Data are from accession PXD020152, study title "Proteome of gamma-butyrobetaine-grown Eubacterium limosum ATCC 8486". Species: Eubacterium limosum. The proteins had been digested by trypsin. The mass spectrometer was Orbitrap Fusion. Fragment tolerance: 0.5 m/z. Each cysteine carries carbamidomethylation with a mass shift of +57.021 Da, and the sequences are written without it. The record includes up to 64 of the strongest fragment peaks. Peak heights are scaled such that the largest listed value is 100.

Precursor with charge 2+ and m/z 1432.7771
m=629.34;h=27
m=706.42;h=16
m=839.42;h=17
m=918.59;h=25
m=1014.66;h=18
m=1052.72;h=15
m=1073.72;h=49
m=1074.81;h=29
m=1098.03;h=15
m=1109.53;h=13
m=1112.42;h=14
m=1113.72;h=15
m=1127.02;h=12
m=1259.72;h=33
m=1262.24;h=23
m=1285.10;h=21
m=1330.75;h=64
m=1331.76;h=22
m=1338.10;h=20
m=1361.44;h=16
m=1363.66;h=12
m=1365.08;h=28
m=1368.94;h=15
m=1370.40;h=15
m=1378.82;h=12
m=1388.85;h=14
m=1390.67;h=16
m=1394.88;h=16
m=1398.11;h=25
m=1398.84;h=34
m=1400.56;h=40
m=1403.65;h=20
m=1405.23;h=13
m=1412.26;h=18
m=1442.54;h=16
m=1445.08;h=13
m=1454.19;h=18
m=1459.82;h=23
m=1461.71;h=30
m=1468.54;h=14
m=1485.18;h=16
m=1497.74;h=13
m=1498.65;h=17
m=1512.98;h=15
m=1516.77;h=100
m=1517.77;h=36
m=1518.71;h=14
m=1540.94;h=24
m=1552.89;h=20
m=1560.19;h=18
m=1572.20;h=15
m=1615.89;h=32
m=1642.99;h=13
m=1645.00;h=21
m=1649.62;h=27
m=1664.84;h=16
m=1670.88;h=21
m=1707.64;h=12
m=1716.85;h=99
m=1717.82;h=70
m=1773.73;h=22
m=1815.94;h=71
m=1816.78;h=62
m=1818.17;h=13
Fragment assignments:
ion	m/z
y15	1516.77
y17	1716.85
y18	1815.94
y17+i	1717.82
y13	1330.75
y18+i	1816.78
y10	1073.72
y15+i	1517.77
y12	1259.72
y16	1615.89
y10+i	1074.81
y6	629.34
y25^2	1262.24
y14	1459.82
y13+i	1331.76
y8	839.42
Top hit: VIEGSSYVTIVTVGEAGEPHPIIVGNVK
Match probability: 0.90
Next best: none
Modifications: none | Formula: C129H210N32O41 | Bonds covered: 11 of 27 | Measured neutral mass: 2863.540 Da